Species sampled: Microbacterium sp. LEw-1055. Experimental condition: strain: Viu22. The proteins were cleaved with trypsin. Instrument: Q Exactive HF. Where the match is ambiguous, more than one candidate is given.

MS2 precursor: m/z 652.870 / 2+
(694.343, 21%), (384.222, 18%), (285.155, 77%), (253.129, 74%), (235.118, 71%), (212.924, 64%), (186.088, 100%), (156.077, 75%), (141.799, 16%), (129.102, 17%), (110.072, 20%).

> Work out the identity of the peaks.
156.077,y1
253.129,y2
694.343,y7
186.088,b2
285.155,b3
384.222,b4
235.118,y2-H2O
110.072,immonium H

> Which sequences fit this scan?
GQVVVKPGSVTPH - 99%

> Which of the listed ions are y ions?
y1, y2 and y7.

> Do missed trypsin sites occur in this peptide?
No missed sites.